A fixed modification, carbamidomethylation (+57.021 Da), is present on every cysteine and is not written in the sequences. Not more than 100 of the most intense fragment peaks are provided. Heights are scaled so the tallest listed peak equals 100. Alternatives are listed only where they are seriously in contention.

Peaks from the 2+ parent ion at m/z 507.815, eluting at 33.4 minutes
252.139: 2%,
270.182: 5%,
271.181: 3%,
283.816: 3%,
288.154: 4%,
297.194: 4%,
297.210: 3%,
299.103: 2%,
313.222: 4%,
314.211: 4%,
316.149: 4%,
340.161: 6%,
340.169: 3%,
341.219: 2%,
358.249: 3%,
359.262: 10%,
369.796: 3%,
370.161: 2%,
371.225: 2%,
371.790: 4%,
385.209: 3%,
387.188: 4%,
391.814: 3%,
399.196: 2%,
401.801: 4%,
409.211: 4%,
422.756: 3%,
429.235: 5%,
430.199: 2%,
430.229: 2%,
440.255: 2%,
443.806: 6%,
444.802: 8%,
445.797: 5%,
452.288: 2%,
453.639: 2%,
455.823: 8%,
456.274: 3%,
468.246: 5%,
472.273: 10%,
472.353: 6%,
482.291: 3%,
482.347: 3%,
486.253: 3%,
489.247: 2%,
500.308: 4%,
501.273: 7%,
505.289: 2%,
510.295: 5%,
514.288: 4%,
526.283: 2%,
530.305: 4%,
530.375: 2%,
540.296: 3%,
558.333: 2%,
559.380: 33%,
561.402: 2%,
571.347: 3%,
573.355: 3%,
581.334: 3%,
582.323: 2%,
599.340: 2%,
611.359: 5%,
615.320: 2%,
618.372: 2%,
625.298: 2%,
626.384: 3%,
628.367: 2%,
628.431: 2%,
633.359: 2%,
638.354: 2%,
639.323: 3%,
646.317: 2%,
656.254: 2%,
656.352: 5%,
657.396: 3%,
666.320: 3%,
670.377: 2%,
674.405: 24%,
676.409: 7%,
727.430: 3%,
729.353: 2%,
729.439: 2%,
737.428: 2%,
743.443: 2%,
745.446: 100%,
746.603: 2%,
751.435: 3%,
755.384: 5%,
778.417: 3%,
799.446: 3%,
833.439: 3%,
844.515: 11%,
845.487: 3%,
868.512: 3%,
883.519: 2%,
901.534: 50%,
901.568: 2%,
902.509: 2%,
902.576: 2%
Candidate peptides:
1) LGVAN(deam)SILVK	firm
Theoretical neutral mass: 1013.6121 Da
Protein match: Enolase (eno, Q57D07)
Protein positions: 327-336
Protein's organism: Brucella abortus
Precursor neutral mass: 1013.615 Da
Order not shown by the fragments: L8-V9
Peak annotations:
y3	359.262
y4	472.353
y5	559.380
y6	674.405
y7	745.446
y8	844.515
y8²⁺	422.756
y9	901.534
b3	270.182
b4	341.219
b7	656.352
b9	868.512
y7-H2O	727.430
y9-H2O	883.519
b7-H2O	638.354
b7-NH3	639.323
b8-H2O	751.435
a4	313.222
a7	628.367
internal N(deam)SI	316.149
internal AN(deam)SI	387.188
internal N(deam)SIL	429.235

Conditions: The sample was taken from Brucella abortus. The study characterises Mpc, a lipid transport complex with homology to the Mla and Pqi systems, in Brucella abortus, looking at its roles in envelope stress tolerance, macrophage survival and outer membrane vesicle lipid composition. This proteomics dataset is a Strep-tag pull-down of MpcA from a strain carrying chromosomal MpcA-StrepTag, used to identify its interaction partners. Conditions of this sample: material: cell lysate; extract: Strep-tag affinity pull-down of MpcA (MagStrep XT beads). The proteins underwent trypsin digestion. The mass spectrometer was timsTOF Pro.